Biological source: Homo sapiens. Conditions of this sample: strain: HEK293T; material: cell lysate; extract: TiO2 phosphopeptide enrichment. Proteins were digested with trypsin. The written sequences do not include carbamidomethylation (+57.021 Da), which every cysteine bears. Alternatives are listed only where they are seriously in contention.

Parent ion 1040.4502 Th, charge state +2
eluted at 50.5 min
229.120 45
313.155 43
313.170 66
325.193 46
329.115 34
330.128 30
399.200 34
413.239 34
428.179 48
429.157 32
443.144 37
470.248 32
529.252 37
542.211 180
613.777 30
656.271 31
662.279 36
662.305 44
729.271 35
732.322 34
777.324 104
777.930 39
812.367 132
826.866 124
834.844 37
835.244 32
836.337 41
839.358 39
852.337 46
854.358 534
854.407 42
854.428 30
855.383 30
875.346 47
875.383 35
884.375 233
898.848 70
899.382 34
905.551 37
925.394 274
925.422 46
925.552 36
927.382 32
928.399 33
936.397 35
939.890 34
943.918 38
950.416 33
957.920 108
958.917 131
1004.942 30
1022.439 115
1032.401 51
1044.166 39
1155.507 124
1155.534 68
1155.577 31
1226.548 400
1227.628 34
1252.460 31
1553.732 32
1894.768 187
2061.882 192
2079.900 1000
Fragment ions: {"int VE": 229.120, "y2": 313.155, "int DDV": 330.128, "b4": 413.239, "y3": 428.179, "int PDDVD": 542.211, "b10 2+": 613.777, "b5": 656.271, "b11 2+": 662.305, "b13 2+": 777.324, "b6": 812.367, "b14 2+": 826.866, "y7-H2O": 836.337, "y7": 854.358, "b15-H2O 2+": 875.383, "b15 2+": 884.375, "y14 2+": 898.848, "y8": 925.394, "y15-NH3 2+": 939.890, "b16 2+": 957.920, "y16 2+": 1004.942, "b9": 1155.507, "b10": 1226.548, "precursor": 2079.900}
Proposed sequence: AIVEY(ph)RDLDAPDDVDFF
Confidence: 0.99
Runners-up: none in contention
PTMs: phosphorylation on Y5
Chemical formula: C91H131N20O34P
Calculated monoisotopic mass: 2078.8874 Da
Mass error: -0.8 ppm
Intensity explained: 65%
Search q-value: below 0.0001
Protein match: Serrate RNA effector molecule homolog (SRRT, Q9BXP5)
Protein positions: 860-876
Stretches of unproven order: I2-V3, D7-D9